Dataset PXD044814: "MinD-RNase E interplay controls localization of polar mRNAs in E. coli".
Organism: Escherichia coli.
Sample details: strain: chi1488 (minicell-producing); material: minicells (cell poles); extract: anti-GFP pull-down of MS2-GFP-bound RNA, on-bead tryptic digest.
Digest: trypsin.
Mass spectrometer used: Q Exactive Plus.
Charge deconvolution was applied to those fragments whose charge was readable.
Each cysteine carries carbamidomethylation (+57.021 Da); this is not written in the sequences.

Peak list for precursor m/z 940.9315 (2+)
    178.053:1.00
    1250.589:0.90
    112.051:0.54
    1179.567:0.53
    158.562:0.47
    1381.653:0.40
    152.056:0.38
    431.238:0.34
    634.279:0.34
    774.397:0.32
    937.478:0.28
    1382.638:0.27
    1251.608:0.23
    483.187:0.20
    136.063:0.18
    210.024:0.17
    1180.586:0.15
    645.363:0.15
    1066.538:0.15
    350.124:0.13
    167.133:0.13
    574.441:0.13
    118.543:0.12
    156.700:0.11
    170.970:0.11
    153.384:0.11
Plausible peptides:
1. AAGDNAMANQYETLANAR (confidence 90%)
Modifications: none | Chemical formula: C76H121N25O29S | Mass error: +0.1 ppm | Cleavages seen: 7 of 17 | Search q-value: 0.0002 | Protein match: Putative periplasmic trehalase (treA, Q8XDH7) | Protein positions: 350-367 | Residues the ladder does not order: A1-A6, N9-Q10, T13-L14, A15-R18
Marked peaks:
    178.053:1.00 "?"
    1250.589:0.90 "y11"
    112.051:0.54 "?"
    1179.567:0.53 "y10"
    158.562:0.47 "?"
    1381.653:0.40 "y12"
    152.056:0.38 "?"
    431.238:0.34 "y4"
    634.279:0.34 "?"
    774.397:0.32 "y7"
    937.478:0.28 "y8"
    1382.638:0.27 "?"
    1251.608:0.23 "?"
    483.187:0.20 "b6-NH3"
    136.063:0.18 "?"
    210.024:0.17 "?"
    1180.586:0.15 "?"
    645.363:0.15 "y6"
    1066.538:0.15 "?"
    350.124:0.13 "?"
    167.133:0.13 "?"
    574.441:0.13 "?"
    118.543:0.12 "?"
    156.700:0.11 "?"
    170.970:0.11 "?"
    153.384:0.11 "?"